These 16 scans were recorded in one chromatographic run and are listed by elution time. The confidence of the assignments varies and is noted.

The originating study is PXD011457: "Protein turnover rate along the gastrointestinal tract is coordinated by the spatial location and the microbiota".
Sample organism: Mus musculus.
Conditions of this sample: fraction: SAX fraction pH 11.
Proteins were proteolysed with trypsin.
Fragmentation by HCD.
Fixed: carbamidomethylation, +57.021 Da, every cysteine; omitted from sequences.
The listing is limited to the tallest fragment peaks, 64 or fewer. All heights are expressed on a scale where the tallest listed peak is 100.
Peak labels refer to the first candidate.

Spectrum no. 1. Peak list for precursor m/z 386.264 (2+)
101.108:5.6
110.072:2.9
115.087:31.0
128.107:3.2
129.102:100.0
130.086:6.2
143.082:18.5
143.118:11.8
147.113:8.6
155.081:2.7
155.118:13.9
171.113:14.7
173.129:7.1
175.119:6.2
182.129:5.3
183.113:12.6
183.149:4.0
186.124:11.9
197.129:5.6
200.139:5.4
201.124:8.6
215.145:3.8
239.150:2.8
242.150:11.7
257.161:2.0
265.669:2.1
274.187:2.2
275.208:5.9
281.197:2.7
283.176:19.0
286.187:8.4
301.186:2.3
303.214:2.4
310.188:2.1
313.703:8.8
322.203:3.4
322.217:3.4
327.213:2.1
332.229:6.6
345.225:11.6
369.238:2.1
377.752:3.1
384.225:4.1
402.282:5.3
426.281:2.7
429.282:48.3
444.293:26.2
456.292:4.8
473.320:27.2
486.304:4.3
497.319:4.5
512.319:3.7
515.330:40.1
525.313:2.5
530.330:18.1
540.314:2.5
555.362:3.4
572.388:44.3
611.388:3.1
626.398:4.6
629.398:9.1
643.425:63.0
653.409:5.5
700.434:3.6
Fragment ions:
- 147.11: y1
- 303.21: y2
- 402.28: y3
- 473.32: y4
- 572.39: y5
- 643.43: y6
- 322.22: y6^2
- 200.14: b2
- 129.10: y1-H2O
- 130.09: y1-NH3
- 286.19: y2-NH3
- 456.29: y4-NH3
- 555.36: y5-NH3
- 626.40: y6-NH3
- 313.70: y6-NH3^2
- 182.13: b2-H2O
- 183.11: b2-NH3
- 281.20: b3-H2O
- 101.11: a1
- 377.75: parent-NH3^2
- 242.15: AVA internal
- 327.21: AVR internal
- 426.28: VAVR internal
ID: KAVAVRK
Confidence: very high, 98%
PTMs: none; Formula: C34H66N12O8; Backbone bonds with an ion: 6 of 6

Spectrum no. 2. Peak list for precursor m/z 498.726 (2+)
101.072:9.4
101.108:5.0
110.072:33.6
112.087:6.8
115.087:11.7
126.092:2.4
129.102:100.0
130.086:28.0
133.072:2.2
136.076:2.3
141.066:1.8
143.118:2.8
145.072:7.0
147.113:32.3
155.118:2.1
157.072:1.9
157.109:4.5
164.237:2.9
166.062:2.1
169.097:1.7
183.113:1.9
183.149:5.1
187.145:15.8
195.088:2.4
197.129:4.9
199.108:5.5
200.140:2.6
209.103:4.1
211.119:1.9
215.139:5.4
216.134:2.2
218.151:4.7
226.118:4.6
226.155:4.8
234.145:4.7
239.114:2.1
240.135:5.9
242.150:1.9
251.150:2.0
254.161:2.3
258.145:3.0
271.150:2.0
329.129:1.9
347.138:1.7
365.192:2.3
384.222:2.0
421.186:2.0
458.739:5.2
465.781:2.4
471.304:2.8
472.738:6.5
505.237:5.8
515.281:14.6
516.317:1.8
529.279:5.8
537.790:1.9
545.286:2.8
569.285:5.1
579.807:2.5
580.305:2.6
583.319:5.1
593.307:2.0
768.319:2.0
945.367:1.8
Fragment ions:
- 147.11: y1
- 218.15: y2
- 200.14: b2
- 129.10: y1-H2O
- 130.09: y1-NH3
- 183.11: b2-NH3
- 101.11: a1
- 101.07: immonium Q
ID: KAQMCCAK
Confidence: very low, 35%

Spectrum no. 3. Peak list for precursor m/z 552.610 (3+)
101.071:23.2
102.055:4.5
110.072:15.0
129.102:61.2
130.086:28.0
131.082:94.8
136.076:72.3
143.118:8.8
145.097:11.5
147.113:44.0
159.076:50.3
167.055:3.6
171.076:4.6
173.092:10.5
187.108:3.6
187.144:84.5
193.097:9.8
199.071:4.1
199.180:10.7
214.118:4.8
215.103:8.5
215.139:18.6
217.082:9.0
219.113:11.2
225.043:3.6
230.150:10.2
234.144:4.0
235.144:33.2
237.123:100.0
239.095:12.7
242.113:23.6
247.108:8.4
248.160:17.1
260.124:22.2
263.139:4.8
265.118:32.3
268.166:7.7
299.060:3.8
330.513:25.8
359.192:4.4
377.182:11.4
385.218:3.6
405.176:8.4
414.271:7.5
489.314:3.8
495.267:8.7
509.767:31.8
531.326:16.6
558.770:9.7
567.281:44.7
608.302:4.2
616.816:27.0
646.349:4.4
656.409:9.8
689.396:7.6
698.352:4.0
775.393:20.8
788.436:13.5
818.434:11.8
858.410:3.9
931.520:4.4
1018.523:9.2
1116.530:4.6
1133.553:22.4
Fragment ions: -
ID: no reliable match

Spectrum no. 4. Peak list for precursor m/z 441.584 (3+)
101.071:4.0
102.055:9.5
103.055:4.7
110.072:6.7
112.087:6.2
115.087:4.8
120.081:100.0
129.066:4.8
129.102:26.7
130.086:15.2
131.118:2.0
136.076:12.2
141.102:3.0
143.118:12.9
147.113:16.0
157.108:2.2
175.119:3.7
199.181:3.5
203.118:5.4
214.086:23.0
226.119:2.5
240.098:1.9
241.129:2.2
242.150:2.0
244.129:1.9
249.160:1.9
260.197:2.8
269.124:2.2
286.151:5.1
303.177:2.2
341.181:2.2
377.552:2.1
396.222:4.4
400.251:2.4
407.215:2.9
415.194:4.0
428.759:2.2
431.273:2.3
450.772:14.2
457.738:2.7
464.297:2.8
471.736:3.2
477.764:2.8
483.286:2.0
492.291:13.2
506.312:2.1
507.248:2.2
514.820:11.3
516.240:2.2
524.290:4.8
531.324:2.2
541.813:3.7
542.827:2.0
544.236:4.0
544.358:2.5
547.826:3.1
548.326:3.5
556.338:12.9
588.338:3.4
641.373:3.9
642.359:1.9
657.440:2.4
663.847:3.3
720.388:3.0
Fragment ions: -
ID: no confident match

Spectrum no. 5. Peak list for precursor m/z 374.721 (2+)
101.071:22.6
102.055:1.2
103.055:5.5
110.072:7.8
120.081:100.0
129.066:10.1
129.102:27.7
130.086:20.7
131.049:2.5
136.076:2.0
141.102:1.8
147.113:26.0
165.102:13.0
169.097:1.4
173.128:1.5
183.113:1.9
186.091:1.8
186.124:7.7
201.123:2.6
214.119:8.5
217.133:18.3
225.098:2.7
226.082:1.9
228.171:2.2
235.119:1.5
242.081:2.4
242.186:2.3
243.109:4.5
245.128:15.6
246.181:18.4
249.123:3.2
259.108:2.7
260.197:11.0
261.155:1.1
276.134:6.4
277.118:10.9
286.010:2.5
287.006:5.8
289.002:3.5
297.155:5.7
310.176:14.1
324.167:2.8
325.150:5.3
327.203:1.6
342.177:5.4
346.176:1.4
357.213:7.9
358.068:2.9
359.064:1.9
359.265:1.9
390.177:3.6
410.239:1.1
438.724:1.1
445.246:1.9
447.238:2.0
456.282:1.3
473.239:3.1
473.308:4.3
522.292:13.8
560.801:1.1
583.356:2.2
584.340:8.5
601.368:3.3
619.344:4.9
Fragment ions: -
ID: none found

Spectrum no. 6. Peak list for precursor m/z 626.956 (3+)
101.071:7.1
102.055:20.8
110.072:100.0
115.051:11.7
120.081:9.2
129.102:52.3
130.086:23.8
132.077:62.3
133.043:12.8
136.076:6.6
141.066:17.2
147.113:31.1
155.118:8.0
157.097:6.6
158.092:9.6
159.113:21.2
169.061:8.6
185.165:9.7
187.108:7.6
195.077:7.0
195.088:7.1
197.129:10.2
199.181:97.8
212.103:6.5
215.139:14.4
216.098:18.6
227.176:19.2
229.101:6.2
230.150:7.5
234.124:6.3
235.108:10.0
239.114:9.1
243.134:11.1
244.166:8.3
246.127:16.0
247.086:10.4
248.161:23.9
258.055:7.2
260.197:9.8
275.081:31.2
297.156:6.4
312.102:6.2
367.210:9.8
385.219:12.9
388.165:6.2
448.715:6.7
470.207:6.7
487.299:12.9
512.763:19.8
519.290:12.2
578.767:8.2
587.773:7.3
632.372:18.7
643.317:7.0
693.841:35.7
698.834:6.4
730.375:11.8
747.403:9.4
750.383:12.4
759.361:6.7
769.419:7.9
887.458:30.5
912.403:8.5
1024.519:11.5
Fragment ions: -
ID: unassigned

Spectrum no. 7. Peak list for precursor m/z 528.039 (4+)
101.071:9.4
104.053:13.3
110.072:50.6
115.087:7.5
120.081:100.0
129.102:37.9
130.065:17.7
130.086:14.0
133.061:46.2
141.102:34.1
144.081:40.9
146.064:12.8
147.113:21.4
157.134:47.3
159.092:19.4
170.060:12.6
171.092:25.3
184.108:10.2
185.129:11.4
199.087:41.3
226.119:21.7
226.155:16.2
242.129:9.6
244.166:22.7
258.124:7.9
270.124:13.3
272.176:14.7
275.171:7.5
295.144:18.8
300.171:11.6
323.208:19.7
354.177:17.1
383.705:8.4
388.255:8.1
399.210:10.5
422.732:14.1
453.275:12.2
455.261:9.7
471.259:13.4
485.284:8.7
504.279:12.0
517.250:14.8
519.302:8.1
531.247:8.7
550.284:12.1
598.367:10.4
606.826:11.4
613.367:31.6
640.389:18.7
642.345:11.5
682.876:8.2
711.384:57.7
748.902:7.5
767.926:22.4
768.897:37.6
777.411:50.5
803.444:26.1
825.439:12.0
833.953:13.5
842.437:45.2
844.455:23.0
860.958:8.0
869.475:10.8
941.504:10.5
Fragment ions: -
ID: unidentified

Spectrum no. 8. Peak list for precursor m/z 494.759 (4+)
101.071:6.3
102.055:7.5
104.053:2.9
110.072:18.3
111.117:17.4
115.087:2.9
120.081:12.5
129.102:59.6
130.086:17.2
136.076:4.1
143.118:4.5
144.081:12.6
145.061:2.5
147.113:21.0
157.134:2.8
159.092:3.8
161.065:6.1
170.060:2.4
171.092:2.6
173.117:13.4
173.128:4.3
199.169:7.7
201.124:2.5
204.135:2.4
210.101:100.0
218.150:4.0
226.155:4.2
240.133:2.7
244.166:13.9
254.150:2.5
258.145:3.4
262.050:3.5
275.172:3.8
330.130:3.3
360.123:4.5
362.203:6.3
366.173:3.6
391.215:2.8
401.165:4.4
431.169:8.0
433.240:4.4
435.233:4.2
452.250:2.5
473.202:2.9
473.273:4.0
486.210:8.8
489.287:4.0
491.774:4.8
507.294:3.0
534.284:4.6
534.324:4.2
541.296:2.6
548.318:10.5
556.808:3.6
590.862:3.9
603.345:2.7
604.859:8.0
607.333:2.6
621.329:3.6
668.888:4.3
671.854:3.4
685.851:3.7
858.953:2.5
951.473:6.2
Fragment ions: -
ID: none found

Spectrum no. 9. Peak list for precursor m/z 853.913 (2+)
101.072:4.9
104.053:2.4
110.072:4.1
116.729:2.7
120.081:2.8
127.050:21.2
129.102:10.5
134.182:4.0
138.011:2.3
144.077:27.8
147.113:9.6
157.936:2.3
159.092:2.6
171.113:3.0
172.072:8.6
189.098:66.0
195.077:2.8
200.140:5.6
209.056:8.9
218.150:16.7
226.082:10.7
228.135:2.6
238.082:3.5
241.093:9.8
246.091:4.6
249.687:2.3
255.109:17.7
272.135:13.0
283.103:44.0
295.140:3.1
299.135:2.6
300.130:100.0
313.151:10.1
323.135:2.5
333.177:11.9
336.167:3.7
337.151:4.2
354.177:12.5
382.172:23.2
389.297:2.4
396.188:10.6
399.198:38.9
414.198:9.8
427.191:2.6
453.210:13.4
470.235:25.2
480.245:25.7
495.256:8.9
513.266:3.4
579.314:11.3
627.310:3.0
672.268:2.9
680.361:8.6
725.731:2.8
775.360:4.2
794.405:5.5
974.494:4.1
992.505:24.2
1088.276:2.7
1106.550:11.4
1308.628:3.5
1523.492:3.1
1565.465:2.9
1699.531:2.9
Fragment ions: -
ID: unassigned

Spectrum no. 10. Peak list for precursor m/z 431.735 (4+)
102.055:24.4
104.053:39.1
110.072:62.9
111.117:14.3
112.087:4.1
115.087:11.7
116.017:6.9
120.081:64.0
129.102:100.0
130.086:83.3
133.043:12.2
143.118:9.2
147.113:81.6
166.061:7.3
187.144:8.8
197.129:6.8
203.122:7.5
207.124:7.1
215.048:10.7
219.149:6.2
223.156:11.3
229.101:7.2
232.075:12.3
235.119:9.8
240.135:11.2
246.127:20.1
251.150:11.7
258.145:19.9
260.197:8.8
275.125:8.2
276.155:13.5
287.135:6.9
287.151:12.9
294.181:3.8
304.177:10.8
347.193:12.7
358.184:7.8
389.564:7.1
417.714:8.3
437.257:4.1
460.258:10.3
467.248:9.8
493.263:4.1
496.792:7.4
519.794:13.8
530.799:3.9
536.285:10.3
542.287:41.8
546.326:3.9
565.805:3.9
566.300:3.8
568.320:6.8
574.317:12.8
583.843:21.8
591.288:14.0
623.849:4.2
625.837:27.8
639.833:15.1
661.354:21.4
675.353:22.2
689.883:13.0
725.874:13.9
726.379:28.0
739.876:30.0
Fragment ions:
- 147.11: y1
- 276.16: y2
- 347.19: y3
- 493.26: y13^3
- 542.29: y14^3
- 467.25: b8^2
- 623.85: b11^2
- 129.10: y1-H2O
- 130.09: y1-NH3
- 258.15: y2-H2O
- 219.15: a2
- 102.06: immonium E
- 104.05: immonium M
- 112.09: immonium R-NH3
- 120.08: immonium F
ID: VFRASESRILSMAEK
Confidence: very high, 98%
PTMs: none; Formula: C74H126N22O23S; Backbone bonds with an ion: 7 of 14

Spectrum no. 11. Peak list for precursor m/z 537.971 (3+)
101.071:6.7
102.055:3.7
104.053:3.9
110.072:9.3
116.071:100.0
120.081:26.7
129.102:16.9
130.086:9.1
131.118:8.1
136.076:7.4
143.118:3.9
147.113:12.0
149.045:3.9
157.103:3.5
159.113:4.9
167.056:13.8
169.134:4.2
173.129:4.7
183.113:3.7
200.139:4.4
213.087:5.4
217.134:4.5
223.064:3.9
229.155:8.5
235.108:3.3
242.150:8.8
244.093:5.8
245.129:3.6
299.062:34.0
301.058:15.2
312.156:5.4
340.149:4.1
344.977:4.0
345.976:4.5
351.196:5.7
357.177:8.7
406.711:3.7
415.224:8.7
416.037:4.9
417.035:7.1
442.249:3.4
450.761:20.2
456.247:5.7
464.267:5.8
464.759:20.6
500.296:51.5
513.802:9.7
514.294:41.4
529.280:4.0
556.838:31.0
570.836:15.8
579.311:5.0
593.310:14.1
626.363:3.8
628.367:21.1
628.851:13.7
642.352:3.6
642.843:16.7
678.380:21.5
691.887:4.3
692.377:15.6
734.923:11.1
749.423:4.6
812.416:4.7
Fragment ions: -
ID: unknown

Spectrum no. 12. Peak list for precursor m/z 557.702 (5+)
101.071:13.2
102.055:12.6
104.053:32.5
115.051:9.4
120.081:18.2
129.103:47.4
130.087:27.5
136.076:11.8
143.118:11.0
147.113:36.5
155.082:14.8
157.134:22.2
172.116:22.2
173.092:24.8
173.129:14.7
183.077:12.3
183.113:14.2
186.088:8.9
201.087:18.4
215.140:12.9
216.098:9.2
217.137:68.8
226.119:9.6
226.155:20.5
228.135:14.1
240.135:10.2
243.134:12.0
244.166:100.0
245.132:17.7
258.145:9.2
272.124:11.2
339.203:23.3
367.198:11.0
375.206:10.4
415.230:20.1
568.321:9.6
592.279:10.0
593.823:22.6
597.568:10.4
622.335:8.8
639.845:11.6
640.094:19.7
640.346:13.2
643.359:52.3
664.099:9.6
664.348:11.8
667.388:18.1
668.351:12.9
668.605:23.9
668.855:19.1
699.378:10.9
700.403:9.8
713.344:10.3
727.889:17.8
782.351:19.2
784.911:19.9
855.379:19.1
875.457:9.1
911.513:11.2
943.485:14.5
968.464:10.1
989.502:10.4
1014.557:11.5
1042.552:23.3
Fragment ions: -
ID: not identified

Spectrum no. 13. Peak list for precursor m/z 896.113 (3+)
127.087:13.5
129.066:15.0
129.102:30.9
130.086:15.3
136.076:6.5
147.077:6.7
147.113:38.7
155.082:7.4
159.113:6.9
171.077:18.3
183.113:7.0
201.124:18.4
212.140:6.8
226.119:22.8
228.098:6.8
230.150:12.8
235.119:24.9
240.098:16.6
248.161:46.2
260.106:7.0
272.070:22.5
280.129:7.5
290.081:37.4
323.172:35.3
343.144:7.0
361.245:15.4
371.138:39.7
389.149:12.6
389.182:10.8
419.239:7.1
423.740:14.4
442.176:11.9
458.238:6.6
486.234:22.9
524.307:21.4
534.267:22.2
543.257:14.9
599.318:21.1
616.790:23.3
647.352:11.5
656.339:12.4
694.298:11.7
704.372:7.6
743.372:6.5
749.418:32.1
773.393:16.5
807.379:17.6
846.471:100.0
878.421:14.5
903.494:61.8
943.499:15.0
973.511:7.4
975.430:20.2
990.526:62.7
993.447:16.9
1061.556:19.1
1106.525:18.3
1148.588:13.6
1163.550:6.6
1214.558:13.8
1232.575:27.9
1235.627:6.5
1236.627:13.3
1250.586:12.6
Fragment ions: -
ID: unknown

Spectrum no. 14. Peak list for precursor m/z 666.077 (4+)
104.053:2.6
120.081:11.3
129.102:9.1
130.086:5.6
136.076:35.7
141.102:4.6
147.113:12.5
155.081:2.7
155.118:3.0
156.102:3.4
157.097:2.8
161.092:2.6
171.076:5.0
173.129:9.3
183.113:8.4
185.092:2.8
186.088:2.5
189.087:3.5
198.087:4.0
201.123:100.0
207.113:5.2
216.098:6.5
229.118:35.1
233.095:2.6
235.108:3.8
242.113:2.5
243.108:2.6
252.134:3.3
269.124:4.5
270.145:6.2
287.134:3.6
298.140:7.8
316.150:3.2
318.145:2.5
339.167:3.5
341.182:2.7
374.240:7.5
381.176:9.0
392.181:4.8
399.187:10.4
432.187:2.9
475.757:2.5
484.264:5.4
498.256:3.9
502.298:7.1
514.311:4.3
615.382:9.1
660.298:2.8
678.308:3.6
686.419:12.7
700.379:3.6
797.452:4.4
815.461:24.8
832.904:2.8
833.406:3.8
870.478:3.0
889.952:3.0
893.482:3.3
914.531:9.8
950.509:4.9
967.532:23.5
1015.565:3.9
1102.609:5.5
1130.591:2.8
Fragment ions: -
ID: no confident match

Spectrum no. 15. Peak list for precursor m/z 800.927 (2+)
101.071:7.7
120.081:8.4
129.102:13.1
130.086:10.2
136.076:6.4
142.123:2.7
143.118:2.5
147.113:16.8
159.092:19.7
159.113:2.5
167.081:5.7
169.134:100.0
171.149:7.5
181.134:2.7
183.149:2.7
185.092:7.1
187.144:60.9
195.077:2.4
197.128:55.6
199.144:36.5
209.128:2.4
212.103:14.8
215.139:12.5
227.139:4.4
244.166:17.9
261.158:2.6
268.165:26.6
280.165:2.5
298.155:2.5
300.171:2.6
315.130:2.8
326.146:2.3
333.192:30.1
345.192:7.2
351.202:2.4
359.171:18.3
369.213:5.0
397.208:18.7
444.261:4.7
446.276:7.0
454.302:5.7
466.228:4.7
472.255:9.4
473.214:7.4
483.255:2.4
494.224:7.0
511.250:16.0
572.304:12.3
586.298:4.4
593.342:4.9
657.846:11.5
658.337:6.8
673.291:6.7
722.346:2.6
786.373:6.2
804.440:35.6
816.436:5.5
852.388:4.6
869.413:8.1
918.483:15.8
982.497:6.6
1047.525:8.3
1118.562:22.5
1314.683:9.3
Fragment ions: -
ID: no confident match

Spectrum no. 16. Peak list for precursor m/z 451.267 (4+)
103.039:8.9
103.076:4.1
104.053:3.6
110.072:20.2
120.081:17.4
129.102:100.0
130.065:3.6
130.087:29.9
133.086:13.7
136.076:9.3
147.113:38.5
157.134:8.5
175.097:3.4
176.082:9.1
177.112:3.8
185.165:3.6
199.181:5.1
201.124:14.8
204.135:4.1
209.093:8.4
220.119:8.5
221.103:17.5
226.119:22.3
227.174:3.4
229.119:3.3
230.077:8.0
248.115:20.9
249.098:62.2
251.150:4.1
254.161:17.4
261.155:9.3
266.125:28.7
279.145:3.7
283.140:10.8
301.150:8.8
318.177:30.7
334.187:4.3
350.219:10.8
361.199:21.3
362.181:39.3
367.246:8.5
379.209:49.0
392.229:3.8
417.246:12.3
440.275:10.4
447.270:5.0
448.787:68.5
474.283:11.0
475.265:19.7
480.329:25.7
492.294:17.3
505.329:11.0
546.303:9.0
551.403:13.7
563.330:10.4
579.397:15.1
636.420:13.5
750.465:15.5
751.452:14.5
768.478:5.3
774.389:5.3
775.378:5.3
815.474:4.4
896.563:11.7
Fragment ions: -
ID: no reliable match